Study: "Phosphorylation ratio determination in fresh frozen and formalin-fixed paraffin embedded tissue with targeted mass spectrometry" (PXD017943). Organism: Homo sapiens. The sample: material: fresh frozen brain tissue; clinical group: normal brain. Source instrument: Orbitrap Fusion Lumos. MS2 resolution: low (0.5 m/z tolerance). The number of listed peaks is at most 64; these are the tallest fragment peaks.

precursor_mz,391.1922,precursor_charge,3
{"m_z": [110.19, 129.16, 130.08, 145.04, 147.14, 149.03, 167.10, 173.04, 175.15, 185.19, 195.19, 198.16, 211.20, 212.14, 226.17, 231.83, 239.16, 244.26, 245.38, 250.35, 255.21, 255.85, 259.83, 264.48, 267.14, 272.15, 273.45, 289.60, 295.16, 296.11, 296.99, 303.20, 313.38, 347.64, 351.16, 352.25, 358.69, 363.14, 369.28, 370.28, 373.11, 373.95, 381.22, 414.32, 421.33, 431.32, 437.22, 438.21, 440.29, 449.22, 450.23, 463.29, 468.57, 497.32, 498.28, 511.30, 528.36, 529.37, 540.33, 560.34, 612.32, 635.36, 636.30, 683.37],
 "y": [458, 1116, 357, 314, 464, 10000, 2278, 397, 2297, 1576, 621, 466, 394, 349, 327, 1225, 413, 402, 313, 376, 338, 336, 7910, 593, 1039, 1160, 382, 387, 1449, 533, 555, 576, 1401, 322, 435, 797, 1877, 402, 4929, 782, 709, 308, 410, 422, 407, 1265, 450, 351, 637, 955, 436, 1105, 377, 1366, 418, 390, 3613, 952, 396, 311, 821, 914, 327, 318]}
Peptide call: KS(+79.97)PPANGAPPR (almost certain)
Mods: phosphorylation on S2
Elemental formula: C47H79N16O17P
Error: +0.1 ppm
Matched intensity: 43%
Bonds covered: 6 of 10
Taxon: Homo sapiens
Residues the ladder does not order: K1-S2, P3-N6
Assigned peaks:
- 149.03: b2^2+
- 175.15: y1
- 185.19: y3^2+
- 198.16: b2-H3PO4
- 255.21: y2-NH3
- 272.15: y2
- 295.16: b3-H3PO4
- 352.25: y3-NH3
- 358.69: precursor-H3PO4^3+
- 369.28: y3
- 370.28: y3 isotope
- 440.29: y4
- 463.29: b5-H3PO4
- 497.32: y5
- 498.28: y5 isotope